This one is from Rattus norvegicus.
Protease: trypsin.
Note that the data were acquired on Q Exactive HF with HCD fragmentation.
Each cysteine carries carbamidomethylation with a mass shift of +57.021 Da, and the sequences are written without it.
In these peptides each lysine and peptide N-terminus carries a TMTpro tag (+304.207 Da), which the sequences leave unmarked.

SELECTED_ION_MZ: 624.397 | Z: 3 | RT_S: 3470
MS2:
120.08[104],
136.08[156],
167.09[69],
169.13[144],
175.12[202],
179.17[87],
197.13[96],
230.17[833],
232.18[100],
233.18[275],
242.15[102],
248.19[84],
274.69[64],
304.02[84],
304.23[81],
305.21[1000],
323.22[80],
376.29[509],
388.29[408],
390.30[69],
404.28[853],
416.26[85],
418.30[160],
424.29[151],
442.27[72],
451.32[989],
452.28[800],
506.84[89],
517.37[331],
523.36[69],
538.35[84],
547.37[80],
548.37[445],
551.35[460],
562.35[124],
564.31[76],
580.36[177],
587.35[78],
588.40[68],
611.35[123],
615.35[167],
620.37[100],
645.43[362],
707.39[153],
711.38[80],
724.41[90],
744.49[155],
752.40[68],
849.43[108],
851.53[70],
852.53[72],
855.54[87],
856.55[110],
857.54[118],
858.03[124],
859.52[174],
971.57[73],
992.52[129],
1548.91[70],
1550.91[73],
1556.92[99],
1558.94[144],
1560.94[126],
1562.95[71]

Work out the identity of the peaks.
y1+ +K (451.32), y2+ +E (580.36), y3++ +K (506.84), b1+ +V (404.28), b2+ +L (517.37), b3+ +Q (645.43), b4+ +V (744.49), b5+ +D (859.52), y2-H2O+ (562.35), a1+ (376.29), cleaved tag (305.21)

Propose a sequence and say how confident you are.
VLQVDKEK
Posterior probability: 0.99

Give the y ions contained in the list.
y1, y2 and y3.

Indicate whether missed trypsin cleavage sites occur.
The number of missed sites is 1: after K6.

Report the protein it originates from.
L-gulonolactone oxidase (Gulo, P10867), residues 75 to 82.

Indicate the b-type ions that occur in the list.
b1, b2, b3, b4 and b5.